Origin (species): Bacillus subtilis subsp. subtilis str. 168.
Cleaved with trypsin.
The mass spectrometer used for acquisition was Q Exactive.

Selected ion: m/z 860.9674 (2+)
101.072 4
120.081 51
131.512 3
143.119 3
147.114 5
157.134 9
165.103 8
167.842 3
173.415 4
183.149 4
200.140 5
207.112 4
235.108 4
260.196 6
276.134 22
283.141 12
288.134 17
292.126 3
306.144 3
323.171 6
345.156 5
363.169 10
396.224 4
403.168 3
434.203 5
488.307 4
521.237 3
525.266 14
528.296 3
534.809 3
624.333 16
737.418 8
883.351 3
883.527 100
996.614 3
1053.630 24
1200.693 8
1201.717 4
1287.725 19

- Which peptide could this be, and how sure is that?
  * ASFQSFGIPGQLEVIK, 0.99

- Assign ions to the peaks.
  - Imm-Q, 101.072
- Imm-F, 120.081
- y1+, 147.114
- int SF-CO, 207.112
- int SF, 235.108
- y2+, 260.196
- int FQ, 276.134
- int PGQ, 283.141
- b3-H2O+, 288.134
- b3+, 306.144
- int SFQ-H2O, 345.156
- int SFQ, 363.169
- int IPGQ, 396.224
- b4+, 434.203
- y4+, 488.307
- b5+, 521.237
- int PGQLE, 525.266
- int PGQLEV, 624.333
- y8+, 883.527
- y9+, 996.614
- y10+, 1053.630
- y11+, 1200.693
- y12+, 1287.725

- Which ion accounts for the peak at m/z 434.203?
  The identity of the m/z 434.203 peak is b4+: the first 4 residues (ASFQ), charge 1+.